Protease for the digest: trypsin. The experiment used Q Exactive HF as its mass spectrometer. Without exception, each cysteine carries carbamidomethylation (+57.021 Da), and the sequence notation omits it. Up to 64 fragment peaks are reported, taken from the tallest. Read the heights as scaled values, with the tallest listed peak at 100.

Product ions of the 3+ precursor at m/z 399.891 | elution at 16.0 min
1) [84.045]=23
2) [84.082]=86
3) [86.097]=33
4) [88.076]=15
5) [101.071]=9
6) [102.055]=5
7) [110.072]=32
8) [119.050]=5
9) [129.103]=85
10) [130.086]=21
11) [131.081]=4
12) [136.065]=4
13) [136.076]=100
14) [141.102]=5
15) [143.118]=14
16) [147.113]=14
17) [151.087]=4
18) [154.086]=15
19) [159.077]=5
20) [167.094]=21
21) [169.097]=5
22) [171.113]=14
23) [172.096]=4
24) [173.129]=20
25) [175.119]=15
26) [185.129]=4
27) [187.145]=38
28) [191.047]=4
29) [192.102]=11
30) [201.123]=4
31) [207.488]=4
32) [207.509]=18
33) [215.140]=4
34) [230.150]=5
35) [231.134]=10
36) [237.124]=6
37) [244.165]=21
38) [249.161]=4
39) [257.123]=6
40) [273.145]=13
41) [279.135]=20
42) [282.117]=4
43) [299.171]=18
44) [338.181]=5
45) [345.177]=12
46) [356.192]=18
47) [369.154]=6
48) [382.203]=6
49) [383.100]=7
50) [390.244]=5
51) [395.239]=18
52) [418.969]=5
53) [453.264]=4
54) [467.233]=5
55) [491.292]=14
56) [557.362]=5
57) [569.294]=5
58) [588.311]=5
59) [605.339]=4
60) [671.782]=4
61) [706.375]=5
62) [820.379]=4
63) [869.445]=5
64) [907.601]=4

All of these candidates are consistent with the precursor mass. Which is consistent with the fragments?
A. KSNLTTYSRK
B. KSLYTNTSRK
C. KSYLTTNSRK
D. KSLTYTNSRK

Answer B: KSLYTNTSRK. Matched b and y ions stand at 2 for A, 6 for B, 4 for C and 4 for D.

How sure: 99%
Annotated peaks: 84.082 immonium K-NH3; 86.097 immonium L/I; 129.103 y1-H2O; 130.086 y1-NH3; 136.076 immonium Y; 147.113 y1; 345.177 y6-NH3²⁺; 390.244 y3; 491.292 y4; 588.311 y5-NH3; 605.339 y5; 706.375 y6; 869.445 y7